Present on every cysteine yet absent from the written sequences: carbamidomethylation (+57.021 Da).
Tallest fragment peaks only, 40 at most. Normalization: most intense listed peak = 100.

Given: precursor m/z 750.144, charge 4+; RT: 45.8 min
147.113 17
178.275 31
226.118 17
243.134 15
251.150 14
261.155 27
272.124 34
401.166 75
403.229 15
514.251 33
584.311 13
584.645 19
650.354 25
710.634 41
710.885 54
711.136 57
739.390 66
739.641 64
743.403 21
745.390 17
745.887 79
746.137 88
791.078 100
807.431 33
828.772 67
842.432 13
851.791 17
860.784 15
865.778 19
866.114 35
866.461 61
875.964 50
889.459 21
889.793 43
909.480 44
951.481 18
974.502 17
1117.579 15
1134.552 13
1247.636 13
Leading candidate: [+43.0058]-DLEILHQQNIHQLQNRLSELEAANK (70%)
Fragment annotation:
147.113  y1
243.134  int(LE)
251.150  int(LH)
261.155  y2
272.124  b2
401.166  b3
403.229  y4
514.251  b4
584.311  y15³⁺
584.645  y15³⁺ M+1
710.634  y24⁴⁺
710.885  y24⁴⁺ M+1
711.136  y24⁴⁺ M+2
743.403  y13²⁺
745.390  y19³⁺
745.887  precursor-NH3⁴⁺
746.137  precursor-NH3⁴⁺ M+1
791.078  y20³⁺
807.431  y14²⁺
828.772  y21³⁺
865.778  b21³⁺
866.114  b21³⁺ M+1
866.461  y22³⁺
875.964  y15²⁺
889.459  b22³⁺
889.793  b22³⁺ M+1
909.480  y23³⁺
1117.579  y19²⁺
1134.552  b9
1247.636  b10

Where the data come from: The study covers Homo sapiens and Mus musculus. Conditions of this sample: genotype: JMJD5 wild type. Enzyme used for proteolysis: trypsin. Instrument: Orbitrap Fusion Lumos, HCD.